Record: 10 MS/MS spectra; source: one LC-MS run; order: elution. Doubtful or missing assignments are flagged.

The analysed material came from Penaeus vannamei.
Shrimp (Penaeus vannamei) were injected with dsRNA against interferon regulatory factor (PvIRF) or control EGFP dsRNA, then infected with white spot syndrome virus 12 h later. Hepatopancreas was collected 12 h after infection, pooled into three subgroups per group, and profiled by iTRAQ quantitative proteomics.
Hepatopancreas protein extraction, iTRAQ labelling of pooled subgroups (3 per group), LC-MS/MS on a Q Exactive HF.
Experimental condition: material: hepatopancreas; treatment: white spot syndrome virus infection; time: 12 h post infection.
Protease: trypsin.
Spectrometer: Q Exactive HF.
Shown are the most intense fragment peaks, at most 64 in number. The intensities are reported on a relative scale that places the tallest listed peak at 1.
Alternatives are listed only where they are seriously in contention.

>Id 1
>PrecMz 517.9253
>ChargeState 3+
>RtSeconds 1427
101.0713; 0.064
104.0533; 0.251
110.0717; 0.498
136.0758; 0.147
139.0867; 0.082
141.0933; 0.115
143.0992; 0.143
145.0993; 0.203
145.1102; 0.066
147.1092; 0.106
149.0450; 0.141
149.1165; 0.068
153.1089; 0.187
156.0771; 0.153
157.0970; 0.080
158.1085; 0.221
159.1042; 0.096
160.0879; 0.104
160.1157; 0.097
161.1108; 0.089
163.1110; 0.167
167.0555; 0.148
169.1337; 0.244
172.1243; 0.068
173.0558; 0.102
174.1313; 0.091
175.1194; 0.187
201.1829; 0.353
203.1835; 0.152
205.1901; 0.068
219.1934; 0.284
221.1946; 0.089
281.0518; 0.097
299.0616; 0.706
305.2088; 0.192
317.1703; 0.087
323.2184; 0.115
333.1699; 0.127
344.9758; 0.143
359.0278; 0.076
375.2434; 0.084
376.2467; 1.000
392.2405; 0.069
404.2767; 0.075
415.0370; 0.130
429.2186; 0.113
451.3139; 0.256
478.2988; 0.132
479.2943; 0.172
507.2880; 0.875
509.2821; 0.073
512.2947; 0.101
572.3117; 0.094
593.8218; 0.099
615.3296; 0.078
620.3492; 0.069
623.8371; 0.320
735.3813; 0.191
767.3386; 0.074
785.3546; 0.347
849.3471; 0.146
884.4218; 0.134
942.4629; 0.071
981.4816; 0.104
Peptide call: no confident match

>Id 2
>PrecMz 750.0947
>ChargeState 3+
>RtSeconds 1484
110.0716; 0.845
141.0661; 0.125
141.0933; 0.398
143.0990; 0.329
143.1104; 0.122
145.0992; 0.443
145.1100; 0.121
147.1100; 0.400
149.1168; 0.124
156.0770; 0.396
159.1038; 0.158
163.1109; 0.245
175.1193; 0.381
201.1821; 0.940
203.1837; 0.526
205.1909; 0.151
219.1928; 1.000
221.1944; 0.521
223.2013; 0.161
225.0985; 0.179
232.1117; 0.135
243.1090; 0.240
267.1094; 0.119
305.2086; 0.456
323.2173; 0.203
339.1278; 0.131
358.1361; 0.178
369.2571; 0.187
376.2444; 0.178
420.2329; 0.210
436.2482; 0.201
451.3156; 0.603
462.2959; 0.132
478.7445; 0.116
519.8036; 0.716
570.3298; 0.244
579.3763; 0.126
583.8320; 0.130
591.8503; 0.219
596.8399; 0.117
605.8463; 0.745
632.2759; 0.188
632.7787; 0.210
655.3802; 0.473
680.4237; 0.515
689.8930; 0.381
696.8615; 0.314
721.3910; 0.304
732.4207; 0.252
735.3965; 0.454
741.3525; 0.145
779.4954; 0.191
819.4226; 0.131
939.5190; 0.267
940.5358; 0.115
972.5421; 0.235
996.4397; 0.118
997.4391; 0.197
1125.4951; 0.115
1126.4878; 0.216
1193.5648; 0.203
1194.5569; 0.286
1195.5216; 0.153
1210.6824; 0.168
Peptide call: [iTRAQ8plex]-K[iTRAQ8plex]GEDTAVC[Carbamidomethyl]VTQK[iTRAQ8plex], 99%
Mods: an iTRAQ 8-plex tag on the N-terminus, an iTRAQ 8-plex tag on K1, carbamidomethylation on C8 and an iTRAQ 8-plex tag on K12
Theoretical neutral mass: 2247.2661 Da
Explained intensity: 27%
Bond coverage: 10 of 11
Fragment matches: y(1) 451.3156; y(2) 579.3763; y(3) 680.4237; y(4) 779.4954; y(5) 939.5190; b(1)++ 369.2571; b(3)++ 462.2959; b(4)++ 519.8036; b(5)++ 570.3298; b(6) 1210.6824; b(6)++ 605.8463; b(7)++ 655.3802; b(8)++ 735.3965; b(6)-H2O++ 596.8399

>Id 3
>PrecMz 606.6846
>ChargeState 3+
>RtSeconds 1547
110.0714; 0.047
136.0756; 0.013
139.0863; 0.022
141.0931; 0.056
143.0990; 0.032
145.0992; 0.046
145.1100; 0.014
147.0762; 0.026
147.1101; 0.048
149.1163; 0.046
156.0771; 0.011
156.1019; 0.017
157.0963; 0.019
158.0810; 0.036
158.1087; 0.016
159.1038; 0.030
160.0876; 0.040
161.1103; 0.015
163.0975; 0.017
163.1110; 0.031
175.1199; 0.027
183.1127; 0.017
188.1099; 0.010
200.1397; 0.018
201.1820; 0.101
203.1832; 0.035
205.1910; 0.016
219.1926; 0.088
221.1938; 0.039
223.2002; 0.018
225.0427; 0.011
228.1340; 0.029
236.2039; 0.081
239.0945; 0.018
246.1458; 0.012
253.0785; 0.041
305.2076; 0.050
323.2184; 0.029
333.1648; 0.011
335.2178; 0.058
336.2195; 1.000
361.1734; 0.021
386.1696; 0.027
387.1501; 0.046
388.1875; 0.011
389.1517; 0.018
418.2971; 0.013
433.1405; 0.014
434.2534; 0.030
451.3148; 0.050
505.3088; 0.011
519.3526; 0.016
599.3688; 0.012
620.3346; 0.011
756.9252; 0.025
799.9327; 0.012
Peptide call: [iTRAQ8plex]-EWC[Carbamidomethyl]PGK[iTRAQ8plex]K[iTRAQ8plex] picked at isotope +1, 55% / something unlisted, 45%
Fragment matches: y(1) 451.3148; y(4)++ 519.3526; y(5)++ 599.3688; b(1) 434.2534; b(2) 620.3346

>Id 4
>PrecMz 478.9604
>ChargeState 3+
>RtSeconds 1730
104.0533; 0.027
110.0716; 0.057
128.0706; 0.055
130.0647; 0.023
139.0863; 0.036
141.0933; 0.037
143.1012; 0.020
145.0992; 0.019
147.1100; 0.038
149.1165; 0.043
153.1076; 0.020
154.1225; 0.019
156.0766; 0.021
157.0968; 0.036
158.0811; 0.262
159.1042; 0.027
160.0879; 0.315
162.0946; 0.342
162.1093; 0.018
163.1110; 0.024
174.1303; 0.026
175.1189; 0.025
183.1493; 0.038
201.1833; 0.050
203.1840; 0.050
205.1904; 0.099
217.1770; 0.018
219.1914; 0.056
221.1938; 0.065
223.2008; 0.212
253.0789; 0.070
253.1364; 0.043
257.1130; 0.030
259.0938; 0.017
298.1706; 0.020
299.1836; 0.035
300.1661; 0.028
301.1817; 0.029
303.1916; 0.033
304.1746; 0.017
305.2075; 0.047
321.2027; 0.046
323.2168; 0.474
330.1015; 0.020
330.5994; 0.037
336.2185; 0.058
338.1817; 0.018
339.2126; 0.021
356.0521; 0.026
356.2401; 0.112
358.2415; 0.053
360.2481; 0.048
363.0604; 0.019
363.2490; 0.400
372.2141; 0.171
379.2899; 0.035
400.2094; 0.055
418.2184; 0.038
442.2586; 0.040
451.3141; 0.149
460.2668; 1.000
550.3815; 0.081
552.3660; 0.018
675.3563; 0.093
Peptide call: [iTRAQ8plex]-PSADPIVK[iTRAQ8plex], 30% / something unlisted, 70%
Fragment matches: y(1) 451.3141; y(2) 550.3815; b(4) 675.3563

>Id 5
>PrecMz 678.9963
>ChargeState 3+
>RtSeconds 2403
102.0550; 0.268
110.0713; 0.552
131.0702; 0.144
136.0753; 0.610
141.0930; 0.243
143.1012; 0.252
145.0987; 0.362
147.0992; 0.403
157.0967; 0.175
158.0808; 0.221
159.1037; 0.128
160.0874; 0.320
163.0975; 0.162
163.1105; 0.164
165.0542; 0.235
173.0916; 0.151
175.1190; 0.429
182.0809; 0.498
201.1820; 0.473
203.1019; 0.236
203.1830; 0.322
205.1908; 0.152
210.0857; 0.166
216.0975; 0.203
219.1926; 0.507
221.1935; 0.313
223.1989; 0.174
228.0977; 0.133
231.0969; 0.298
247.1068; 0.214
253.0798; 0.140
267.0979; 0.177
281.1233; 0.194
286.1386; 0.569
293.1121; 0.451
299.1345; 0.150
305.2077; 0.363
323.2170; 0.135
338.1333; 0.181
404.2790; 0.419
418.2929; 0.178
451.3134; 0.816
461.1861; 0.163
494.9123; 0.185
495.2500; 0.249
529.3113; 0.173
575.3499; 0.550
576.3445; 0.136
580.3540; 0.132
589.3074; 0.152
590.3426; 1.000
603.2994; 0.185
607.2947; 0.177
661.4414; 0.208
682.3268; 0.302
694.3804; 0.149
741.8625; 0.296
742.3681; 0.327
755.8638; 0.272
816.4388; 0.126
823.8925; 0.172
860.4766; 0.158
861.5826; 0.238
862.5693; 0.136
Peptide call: [iTRAQ8plex]-VADPEHDHTGFLTEY, 99%
Mods: an iTRAQ 8-plex tag on the N-terminus
Theoretical neutral mass: 2033.9637 Da
Explained intensity: 26%
Bond coverage: 7 of 14
Fragment matches: y(1) 182.0809; b(1) 404.2790; b(3) 590.3426; b(5) 816.4388; b(8)++ 603.2994; b(10)++ 682.3268; b(11)++ 755.8638; y(2)-H2O 293.1121; imm(E) 102.0550; imm(H) 110.0713; imm(Y) 136.0753

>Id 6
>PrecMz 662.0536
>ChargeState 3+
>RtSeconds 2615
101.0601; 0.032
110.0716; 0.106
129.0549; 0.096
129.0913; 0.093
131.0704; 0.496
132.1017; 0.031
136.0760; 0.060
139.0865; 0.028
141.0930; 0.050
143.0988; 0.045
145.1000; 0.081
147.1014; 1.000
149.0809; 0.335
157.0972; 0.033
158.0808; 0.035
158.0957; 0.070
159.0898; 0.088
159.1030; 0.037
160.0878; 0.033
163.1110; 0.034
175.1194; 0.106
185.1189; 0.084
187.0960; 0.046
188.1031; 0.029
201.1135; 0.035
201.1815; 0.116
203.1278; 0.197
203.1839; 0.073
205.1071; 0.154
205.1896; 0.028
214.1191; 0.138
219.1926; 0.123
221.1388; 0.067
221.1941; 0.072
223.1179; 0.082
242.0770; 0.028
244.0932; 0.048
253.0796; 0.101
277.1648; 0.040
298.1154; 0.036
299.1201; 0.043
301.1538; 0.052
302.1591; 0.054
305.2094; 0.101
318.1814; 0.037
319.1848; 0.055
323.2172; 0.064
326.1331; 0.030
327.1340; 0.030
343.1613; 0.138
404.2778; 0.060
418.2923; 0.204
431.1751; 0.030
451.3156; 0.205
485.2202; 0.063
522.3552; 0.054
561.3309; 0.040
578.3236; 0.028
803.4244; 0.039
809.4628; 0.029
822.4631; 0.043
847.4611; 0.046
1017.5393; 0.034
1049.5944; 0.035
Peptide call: [iTRAQ8plex]-LC[Carbamidomethyl]VSTLALGGN[Deamidated]AAK[iTRAQ8plex], 30% / [iTRAQ8plex]-LC[Carbamidomethyl]VSTLALGGNAAK[iTRAQ8plex] picked at isotope +1, 25% / something unlisted, 45%
The 1 Da shift has two readings: isotope or deamidation.
Fragment matches (top candidate): y(1) 451.3156; y(2) 522.3552; y(6) 822.4631; b(1) 418.2923; b(2) 578.3236; b(7) 1049.5944; b(5)-H2O 847.4611; whole tag 305.2094

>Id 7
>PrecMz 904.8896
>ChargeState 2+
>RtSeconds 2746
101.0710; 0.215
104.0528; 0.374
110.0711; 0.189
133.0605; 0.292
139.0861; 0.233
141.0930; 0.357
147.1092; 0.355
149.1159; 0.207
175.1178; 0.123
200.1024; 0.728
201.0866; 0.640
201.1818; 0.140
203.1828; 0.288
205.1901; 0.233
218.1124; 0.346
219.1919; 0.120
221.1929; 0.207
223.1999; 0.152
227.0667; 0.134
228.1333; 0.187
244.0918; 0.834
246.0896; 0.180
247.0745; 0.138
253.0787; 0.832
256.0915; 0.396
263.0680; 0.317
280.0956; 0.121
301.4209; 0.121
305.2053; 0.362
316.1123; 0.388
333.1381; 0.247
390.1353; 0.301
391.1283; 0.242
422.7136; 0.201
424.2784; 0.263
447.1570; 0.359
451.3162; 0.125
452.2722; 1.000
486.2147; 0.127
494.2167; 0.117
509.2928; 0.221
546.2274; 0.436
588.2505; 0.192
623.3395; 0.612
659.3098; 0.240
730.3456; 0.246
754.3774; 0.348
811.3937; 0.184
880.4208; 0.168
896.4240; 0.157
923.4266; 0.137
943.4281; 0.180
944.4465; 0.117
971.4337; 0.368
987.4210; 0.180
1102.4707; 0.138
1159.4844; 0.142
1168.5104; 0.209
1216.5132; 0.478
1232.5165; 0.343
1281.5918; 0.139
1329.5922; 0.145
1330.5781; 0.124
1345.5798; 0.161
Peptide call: [iTRAQ8plex]-FGNMGC[Carbamidomethyl]MGGLM[Oxidation]DQA, 99%
Mods: an iTRAQ 8-plex tag on the N-terminus, carbamidomethylation on C6 and oxidation on M11
Theoretical neutral mass: 1807.7668 Da
Explained intensity: 41%
Bond coverage: 12 of 13
Fragment matches: y(2) 218.1124; y(3) 333.1381; b(1) 452.2722; b(2) 509.2928; b(3) 623.3395; b(4) 754.3774; b(5) 811.3937; b(6) 971.4337; b(7) 1102.4707; b(8) 1159.4844; b(9) 1216.5132; b(10) 1329.5922; y(2)-H2O 200.1024; y(2)-NH3 201.0866; y(3)-NH3 316.1123; a(1) 424.2784; a(6) 943.4281; internal GGL 228.1333; internal MGG 246.0896; imm(Q) 101.0710; imm(M) 104.0528

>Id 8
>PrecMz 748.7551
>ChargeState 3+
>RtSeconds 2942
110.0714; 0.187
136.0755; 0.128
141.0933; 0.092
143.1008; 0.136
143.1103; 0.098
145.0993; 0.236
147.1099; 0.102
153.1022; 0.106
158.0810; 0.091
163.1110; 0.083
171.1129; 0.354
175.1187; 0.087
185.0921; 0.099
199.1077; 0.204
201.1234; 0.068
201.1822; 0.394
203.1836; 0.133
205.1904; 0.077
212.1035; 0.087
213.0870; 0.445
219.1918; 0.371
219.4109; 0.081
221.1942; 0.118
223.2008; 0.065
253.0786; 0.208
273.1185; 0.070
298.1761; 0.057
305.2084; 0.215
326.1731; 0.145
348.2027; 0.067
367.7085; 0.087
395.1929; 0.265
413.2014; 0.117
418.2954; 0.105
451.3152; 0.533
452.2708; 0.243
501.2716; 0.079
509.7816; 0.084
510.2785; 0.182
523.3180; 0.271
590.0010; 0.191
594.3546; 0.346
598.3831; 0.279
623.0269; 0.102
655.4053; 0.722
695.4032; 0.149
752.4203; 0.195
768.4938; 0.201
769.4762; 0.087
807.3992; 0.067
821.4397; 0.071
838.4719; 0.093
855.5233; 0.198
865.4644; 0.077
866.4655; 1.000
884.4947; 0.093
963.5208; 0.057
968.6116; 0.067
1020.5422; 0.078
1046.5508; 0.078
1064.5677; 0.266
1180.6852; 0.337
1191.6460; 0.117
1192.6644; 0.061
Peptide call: [iTRAQ8plex]-FAATGNPTPDLSLGFK[iTRAQ8plex], 99%
Mods: an iTRAQ 8-plex tag on the N-terminus and an iTRAQ 8-plex tag on K16
Theoretical neutral mass: 2243.2411 Da
Explained intensity: 55%
Bond coverage: 13 of 15
Fragment matches: y(1) 451.3152; y(2) 598.3831; y(3) 655.4053; y(4) 768.4938; y(5) 855.5233; y(6) 968.6116; y(8) 1180.6852; b(2) 523.3180; b(3) 594.3546; b(4) 695.4032; b(5) 752.4203; b(6) 866.4655; b(7) 963.5208; b(8) 1064.5677; b(8)-H2O 1046.5508; a(6) 838.4719; internal LG 171.1129; internal PD-CO 185.0921; internal PT 199.1077; internal LS 201.1234; internal NP 212.1035; internal PD 213.0870; internal TGN 273.1185; internal PDL 326.1731; internal PDLS 413.2014

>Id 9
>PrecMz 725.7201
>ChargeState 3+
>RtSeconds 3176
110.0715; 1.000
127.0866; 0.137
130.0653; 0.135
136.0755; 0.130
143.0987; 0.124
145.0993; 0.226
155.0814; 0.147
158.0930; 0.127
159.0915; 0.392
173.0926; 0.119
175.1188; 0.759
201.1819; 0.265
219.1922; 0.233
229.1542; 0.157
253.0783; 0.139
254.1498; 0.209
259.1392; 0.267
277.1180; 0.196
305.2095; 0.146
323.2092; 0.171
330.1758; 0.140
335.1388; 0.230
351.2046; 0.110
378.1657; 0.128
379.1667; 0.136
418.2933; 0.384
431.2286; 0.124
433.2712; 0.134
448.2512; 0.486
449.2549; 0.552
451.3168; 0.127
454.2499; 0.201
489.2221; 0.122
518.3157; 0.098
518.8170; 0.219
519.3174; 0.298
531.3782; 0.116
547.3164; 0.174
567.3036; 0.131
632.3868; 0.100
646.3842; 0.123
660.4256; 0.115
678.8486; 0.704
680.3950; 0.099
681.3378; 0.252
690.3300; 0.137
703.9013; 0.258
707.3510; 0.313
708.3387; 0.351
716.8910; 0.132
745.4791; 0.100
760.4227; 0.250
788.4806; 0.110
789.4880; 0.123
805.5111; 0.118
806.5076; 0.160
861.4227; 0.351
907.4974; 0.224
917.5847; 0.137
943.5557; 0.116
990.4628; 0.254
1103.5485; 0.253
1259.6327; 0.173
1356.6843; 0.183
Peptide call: [iTRAQ8plex]-QNVNFLTADGVQFAHPL, 40% / something unlisted, 60%
Fragment matches: y(2) 229.1542; b(1) 433.2712; b(2) 547.3164; b(3) 646.3842; b(4) 760.4227; b(5) 907.4974; a(2) 519.3174; imm(H) 110.0715

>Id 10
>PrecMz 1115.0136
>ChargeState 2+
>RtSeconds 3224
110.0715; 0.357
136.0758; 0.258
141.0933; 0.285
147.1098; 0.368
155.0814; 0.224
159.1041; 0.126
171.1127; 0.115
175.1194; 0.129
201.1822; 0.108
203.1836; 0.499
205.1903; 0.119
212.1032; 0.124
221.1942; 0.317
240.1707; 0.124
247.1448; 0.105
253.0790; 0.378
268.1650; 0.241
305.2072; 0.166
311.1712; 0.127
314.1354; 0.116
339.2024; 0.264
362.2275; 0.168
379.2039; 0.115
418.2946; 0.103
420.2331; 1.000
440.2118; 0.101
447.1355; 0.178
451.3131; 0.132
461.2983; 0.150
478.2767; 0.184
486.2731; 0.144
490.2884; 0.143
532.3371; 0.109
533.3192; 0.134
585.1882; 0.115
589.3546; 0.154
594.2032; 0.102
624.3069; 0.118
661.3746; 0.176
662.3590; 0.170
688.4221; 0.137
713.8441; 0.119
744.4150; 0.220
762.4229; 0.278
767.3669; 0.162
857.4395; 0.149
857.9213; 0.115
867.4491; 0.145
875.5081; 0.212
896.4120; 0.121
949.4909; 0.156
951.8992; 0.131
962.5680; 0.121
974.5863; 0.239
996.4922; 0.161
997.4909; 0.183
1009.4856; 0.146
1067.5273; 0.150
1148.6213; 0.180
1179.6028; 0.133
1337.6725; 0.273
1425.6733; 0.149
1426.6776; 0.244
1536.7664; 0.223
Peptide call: TDDDFVAQGTGLIESSDVFGR, 90%
Mods: none
Theoretical neutral mass: 2228.0233 Da
Explained intensity: 14%
Bond coverage: 11 of 20
Fragment matches: y(1) 175.1194; y(3) 379.2039; y(4) 478.2767; y(7) 767.3669; y(8) 896.4120; y(9) 1009.4856; y(11) 1179.6028; y(13) 1337.6725; y(15) 1536.7664; b(4) 447.1355; b(5) 594.2032